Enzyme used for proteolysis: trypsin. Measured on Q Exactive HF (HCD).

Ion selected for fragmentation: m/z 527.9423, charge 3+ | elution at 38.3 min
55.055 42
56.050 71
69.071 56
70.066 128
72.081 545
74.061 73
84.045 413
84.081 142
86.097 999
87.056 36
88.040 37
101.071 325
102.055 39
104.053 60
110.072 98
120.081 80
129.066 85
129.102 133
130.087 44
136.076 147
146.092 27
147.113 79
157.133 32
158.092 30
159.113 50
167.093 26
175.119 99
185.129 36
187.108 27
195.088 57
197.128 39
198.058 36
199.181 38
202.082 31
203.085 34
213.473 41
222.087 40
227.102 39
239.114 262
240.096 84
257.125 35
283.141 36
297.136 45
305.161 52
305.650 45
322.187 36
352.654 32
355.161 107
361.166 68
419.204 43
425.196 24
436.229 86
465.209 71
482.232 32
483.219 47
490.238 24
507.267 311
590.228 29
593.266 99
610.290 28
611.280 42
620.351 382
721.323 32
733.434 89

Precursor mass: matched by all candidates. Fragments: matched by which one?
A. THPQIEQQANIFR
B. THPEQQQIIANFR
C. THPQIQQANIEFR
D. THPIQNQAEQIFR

It's B: THPEQQQIIANFR. For the b and y ions, the match counts are 4 for A, 13 for B, 3 for C and 3 for D.

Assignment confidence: confident
Identified fragments: 70.066: immonium P, 74.061: a(1), 84.045: immonium E-18, 86.097: immonium L/I, 87.056: immonium N, 101.071: immonium Q, 102.055: immonium E, 110.072: immonium H, 120.081: immonium F, 157.133: internal IA-28, 158.092: y(1)-17, 175.119: y(1), 185.129: internal IA, 227.102: internal PE, 239.114: b(2), 257.125: internal QQ, 297.136: b(5)(2+), 305.161: y(2)-17, 322.187: y(2), 352.654: b(6)-17(2+), 355.161: internal PEQ, 361.166: b(6)(2+), 419.204: y(3)-17, 425.196: b(7)(2+), 436.229: y(3), 465.209: b(4), 483.219: internal PEQQ, 490.238: y(4)-17, 507.267: y(4), 593.266: b(5), 611.280: internal PEQQQ, 620.351: y(5), 721.323: b(6), 733.434: y(6)